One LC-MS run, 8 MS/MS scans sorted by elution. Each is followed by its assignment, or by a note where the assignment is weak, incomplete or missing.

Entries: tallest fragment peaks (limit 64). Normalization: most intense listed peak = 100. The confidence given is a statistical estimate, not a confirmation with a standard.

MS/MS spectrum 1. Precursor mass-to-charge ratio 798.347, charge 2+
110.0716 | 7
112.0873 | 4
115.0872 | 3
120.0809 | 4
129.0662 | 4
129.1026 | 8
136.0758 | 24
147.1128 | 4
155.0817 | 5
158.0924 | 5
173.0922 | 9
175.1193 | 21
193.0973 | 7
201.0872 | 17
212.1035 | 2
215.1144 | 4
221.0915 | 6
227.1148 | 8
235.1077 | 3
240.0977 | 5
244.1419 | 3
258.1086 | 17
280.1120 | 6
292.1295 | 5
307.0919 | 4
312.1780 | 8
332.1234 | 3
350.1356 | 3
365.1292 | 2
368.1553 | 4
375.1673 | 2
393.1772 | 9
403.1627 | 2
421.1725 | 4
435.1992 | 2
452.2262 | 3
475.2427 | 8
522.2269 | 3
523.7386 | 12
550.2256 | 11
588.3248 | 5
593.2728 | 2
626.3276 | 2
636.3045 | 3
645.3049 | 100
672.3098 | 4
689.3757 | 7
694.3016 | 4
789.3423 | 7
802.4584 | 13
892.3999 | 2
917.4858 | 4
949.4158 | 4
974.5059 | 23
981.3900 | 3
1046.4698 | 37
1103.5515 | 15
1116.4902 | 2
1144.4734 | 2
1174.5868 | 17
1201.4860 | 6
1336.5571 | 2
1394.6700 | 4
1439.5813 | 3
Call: (fo)-YDSRPGGYGYGYGR 85%
Order taken from the database: Y1-D2, S3-R4, G7-Y8, G9-Y10, Y12-G13
Peak identities: y12++ 645.3049, y10 1046.4698, imm(Y) 136.0758, y1 175.1193, y10++ 523.7386, b4 550.2256, int GY-CO 193.0973, precursor-H2O++ 789.3423, int GY 221.0915, b11 1201.4860, int PG 155.0817, y1-NH3 158.0924, b2 307.0919, y9 949.4158, imm(R-NH3) 112.0873, y6 672.3098, y2-NH3 215.1144, y13-NH3++ 694.3016, int SR 244.1419, y12-H2O++ 636.3045, a4 522.2269, y4 452.2262, int PGG 212.1035, y11-NH3++ 593.2728, y4-NH3 435.1992, int PGGY 375.1673, b10 1144.4734, y8 892.3999

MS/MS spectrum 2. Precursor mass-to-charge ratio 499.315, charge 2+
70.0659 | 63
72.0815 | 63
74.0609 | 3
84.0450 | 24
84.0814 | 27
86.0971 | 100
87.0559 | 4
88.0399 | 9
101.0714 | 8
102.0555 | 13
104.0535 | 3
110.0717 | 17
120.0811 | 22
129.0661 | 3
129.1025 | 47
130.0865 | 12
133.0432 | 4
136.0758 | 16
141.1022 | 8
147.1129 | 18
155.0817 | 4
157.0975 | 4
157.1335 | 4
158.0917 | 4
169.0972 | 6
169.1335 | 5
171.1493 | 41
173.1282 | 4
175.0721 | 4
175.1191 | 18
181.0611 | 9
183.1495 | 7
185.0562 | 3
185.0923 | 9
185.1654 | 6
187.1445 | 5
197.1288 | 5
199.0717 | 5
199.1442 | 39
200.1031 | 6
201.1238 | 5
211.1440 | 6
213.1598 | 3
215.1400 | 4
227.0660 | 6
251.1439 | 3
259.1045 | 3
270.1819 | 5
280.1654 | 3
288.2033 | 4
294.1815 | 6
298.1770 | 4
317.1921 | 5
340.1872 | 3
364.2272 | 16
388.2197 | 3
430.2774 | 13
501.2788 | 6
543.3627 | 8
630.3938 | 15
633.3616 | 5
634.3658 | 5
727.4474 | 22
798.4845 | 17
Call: VVAPSIIAAR as its M+1 isotope 90%
Order taken from the database: none
Peak identities: imm(L/I) 86.0971, imm(V) 72.0815, imm(P) 70.0659, a2 171.1493, b2 199.1442, y7 727.4474, y1 175.1191, y8 798.4845, y7++ 364.2272, y6 630.3938, y4 430.2774, int PS 185.0923, int AP-CO 141.1022, y5 543.3627, int AP 169.0972, int SI 201.1238, y3 317.1921, b3 270.1819, int PS-CO 157.0975, int SI-CO 173.1282, int PSI 298.1770, y1-NH3 158.0917, int PSI-H2O 280.1654

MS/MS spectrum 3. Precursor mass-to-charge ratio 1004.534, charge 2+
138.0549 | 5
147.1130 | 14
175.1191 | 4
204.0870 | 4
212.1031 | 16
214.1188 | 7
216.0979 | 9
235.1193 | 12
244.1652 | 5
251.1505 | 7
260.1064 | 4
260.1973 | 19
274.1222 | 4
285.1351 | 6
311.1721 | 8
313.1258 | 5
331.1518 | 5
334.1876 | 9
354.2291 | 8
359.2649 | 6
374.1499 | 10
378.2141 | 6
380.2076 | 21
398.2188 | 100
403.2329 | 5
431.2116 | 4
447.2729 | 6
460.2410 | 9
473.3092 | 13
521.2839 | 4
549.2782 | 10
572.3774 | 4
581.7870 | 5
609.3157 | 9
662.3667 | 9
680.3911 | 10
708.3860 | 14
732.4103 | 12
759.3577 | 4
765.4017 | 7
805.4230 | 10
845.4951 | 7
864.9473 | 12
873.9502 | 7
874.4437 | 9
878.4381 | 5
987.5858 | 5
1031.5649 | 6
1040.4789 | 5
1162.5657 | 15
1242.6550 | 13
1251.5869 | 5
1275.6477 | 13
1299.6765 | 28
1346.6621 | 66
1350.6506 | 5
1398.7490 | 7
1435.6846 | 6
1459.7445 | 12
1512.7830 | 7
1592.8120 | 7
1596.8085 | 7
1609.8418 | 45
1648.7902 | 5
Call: IFHPNVGPNGEIC(cam)VNVLK as its M+1 isotope 99%
Order taken from the database: I1-F2, P8-N9, G10-E11
Peak identities: b3 398.2188, y15 1609.8418, y12 1299.6765, b3-H2O 380.2076, y2 260.1973, int PN 212.1031, b11 1162.5657, y1 147.1130, b6 708.3860, b12 1275.6477, y4 473.3092, y11 1242.6550, y6 732.4103, int HP 235.1193, y16-H2O++ 864.9473, y15++ 805.4230, int C(cam)VN 374.1499, a6 680.3911, b5 609.3157, b16++ 874.4437, int PNV 311.1721, y7 845.4951, int NV 214.1188, y15-NH3 1592.8120, y13 1398.7490, y14 1512.7830, y16++ 873.9502, b7 765.4017, y9 1031.5649, b13 1435.6846, int FH 285.1351, y3 359.2649, b11++ 581.7870, b15 1648.7902, int C(cam)V 260.1064, b14-NH3++ 759.3577, y5 572.3774, int IC(cam) 274.1222

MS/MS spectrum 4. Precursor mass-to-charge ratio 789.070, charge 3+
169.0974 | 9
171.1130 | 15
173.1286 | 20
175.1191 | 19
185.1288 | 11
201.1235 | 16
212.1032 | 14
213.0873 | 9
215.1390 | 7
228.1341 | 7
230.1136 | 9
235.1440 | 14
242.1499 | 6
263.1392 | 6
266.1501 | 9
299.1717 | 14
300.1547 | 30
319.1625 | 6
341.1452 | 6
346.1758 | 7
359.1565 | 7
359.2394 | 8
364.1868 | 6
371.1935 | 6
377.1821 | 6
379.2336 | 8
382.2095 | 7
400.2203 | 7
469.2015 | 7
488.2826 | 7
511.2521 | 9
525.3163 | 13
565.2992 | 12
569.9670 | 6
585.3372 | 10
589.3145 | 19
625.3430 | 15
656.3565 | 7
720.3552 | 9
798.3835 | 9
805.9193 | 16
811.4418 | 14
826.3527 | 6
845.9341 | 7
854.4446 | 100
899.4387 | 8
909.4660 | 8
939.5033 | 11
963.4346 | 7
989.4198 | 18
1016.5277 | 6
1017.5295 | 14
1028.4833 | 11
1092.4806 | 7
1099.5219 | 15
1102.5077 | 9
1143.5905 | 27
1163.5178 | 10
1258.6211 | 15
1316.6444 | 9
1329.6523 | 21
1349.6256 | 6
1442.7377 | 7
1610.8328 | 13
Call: AVQTEQPPALAN(deam)GFQSVHEALR as its M+1 isotope 90%
Order taken from the database: A1-V2, E5-Q6, P8-A9, G13-F14, S16-V17, A20-L21
Peak identities: y16++ 854.4446, int LAN(deam) 300.1547, y10 1143.5905, y12 1329.6523, y1 175.1191, y15++ 805.9193, y11 1258.6211, y5 625.3430, b2 171.1130, y7 811.4418, b3 299.1717, int QT-H2O 212.1032, b10-H2O 1017.5295, y15 1610.8328, int PPALAN(deam) 565.2992, int AL 185.1288, y8 939.5033, int QT 230.1136, int PA 169.0974, int PPA 266.1501, b5-H2O 511.2521, y17-H2O++ 909.4660, y3 359.2394, int PPAL 379.2336, y4 488.2826, int QTE 359.1565, y13 1442.7377, b4 400.2203, b4-H2O 382.2095, y16-NH3++ 845.9341, int VQ 228.1341, int QTE-H2O 341.1452, int ALAN(deam) 371.1935

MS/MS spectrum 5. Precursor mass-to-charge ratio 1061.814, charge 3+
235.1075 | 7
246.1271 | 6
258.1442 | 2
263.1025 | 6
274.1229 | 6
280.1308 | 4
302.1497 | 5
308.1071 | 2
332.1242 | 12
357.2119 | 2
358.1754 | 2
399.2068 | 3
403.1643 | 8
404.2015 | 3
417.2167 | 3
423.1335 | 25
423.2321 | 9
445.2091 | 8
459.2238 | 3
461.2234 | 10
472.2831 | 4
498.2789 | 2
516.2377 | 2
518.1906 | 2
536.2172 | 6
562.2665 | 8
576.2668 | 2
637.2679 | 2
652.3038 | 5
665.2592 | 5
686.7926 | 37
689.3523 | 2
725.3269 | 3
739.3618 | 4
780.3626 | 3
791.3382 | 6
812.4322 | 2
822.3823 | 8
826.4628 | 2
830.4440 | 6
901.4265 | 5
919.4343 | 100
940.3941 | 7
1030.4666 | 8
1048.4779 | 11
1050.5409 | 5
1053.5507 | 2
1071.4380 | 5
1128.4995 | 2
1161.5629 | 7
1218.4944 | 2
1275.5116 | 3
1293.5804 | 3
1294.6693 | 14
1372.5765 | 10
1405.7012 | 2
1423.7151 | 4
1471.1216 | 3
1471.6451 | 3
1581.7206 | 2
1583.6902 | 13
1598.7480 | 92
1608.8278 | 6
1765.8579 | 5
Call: IKDIN(deam)DQMDESSRELDMEC(cam)ALLDGEQK 20%; or IKDINDQMDESSRELDMEC(cam)ALLDGEQK as its M+1 isotope 15%
Peak identities for the leading candidate: y25++ 1471.6451, y11 1293.5804, y2-NH3 258.1442, b11-NH3++ 637.2679, y6 689.3523, y5 576.2668, b3 357.2119

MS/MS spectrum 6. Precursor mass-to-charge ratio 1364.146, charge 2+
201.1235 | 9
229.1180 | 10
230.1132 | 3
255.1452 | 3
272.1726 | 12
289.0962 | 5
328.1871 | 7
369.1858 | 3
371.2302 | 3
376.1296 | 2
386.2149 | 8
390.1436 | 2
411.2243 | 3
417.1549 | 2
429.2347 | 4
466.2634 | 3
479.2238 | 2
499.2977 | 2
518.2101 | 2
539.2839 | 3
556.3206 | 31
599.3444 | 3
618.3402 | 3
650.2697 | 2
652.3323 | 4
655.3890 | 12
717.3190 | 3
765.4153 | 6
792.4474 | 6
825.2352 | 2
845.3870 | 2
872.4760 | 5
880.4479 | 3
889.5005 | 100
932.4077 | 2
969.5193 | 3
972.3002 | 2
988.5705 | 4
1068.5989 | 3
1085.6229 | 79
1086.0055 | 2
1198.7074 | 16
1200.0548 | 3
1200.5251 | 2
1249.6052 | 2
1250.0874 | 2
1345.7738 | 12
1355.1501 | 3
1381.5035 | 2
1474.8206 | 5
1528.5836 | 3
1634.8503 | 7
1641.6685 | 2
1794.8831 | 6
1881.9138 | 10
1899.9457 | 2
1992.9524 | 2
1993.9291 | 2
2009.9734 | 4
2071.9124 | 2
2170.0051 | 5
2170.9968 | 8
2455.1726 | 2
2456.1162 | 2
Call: DIVTQC(cam)QSC(cam)C(cam)EFLPVPHVGINPR as its M+1 isotope 99%
Order taken from the database: D1-I2, P22-R23
Peak identities: y8 889.5005, y10 1085.6229, y5 556.3206, y11 1198.7074, y12 1345.7738, y6 655.3890, y2 272.1726, b2 229.1180, y16 1881.9138, a2 201.1235, y18 13C 2170.9968, y3 386.2149, b3 328.1871, y14 1634.8503, y15 1794.8831, y7 792.4474, y18 2170.0051, y8-NH3 872.4760, y13 1474.8206, int QC(cam) 289.0962, y9 988.5705, y17 2009.9734, b4 429.2347, y10-NH3 1068.5989, b4-H2O 411.2243, int PHVGIN 618.3402, y3-NH3 369.1858, b6 717.3190, y2-NH3 255.1452, b5-H2O 539.2839, int TQ 230.1132, b12 1528.5836, y20++ 1200.0548, y4 499.2977, b8 932.4077, b13 1641.6685, b7 845.3870, b17 2071.9124, int C(cam)QS 376.1296, int QC(cam)Q 417.1549, y21++ 1249.6052, y17-NH3 1992.9524, int TQC(cam) 390.1436

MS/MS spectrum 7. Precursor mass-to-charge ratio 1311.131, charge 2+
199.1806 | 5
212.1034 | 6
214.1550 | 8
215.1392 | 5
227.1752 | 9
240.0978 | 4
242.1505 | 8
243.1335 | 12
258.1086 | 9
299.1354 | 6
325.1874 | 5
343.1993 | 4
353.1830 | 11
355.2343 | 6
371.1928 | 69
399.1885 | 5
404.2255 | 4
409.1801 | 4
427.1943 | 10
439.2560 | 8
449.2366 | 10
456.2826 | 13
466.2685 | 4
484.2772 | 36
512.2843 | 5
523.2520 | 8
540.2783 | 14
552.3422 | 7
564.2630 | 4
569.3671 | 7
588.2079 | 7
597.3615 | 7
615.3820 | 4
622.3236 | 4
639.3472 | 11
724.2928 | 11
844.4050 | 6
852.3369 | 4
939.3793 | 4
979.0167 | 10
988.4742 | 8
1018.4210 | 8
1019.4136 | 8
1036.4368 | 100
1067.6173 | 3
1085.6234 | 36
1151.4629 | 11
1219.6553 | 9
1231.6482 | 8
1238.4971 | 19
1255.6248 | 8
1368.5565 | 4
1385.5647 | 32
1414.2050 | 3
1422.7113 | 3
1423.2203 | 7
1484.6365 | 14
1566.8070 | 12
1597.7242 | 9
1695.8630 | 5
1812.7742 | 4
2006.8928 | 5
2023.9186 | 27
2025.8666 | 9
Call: LEQILPNSQLVFSDPSQC(cam)DSNTK as its M+1 isotope 98%
Order taken from the database: L1-E2, P6-Q9, S16-Q17, S20-K23
Peak identities: y9 1036.4368, b3 371.1928, b4 484.2772, y12 1385.5647, y18 2023.9186, y11 1238.4971, y13 1484.6365, int PNSQL 540.2783, a4 456.2826, b2 243.1335, b14-H2O 1566.8070, y10 1151.4629, b3-H2O 353.1830, y6 724.2928, int PNSQLV 639.3472, int PNSQ 427.1943, y4 449.2366, int IL 227.1752, int EQ 258.1086, y14 1597.7242, int QI 242.1505, y9-NH3 1019.4136, y9-H2O 1018.4210, int QI-CO 214.1550, b5 597.3615, a5 569.3671, int PSQC(cam)D 588.2079, int PNS 299.1354, int PN 212.1034, int QIL 355.2343, a2 215.1392, y18-NH3 2006.8928, int LPN 325.1874, int IL-CO 199.1806, y5 564.2630, y8 939.3793, int EQ-H2O 240.0978, b4-H2O 466.2685, a3 343.1993

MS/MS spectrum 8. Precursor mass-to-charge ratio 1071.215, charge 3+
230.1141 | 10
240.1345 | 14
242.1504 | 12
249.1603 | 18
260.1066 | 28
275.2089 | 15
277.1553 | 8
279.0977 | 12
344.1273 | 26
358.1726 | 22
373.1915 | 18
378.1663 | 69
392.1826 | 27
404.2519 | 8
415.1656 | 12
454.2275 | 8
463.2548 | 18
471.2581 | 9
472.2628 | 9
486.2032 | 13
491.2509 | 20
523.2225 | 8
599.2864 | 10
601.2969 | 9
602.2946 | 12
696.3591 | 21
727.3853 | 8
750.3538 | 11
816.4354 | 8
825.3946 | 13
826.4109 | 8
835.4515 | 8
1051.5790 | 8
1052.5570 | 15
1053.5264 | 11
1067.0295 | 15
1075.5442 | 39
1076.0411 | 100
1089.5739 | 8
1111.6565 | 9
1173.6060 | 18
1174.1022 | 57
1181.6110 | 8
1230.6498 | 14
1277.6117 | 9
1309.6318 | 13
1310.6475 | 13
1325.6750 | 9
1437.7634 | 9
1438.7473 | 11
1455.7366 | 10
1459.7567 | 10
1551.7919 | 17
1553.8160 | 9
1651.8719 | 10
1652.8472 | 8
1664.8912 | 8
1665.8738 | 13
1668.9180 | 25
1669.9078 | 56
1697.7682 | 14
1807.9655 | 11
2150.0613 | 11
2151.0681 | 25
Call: VDYIMQLPVPMDAALNKEELLEYEEKK as its M+3 isotope 95%; or VDYIMQLPVPMDAALN(deam)KEELLEYEEKK as its M+2 isotope 5%
Order taken from the database: V1-Y3, M5-Q6, P8-V9, P10-A14, K17-E19, Y23-E24
Peak identities for the leading candidate: y18++ 13C 1076.0411, b3 378.1663, y20++ 13C 1174.1022, y18++ 1075.5442, int DYI 392.1826, int PMD 344.1273, y18 13C 2151.0681, y5 696.3591, b4 491.2509, int IMQ 373.1915, y20++ 1173.6060, a4 463.2548, y12 1551.7919, y2 275.2089, y18-NH3++ 1067.0295, int PMDAA 486.2032, y6 825.3946, int PMDA 415.1656, b6 750.3538, y18 2150.0613, int PMDAAL 599.2864, y11 1437.7634, y8 1051.5790, y13 1664.8912, int DYIM 523.2225, y3 404.2519

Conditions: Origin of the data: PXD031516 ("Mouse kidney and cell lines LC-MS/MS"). In terms of species, the sample is from Mus musculus. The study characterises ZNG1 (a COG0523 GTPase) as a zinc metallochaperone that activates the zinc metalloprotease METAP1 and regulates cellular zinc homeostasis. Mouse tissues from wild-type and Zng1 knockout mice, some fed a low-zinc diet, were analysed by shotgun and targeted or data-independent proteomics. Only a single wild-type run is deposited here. Experimental condition: genotype: wild type. The protease here was trypsin. How were the ions fragmented? By HCD.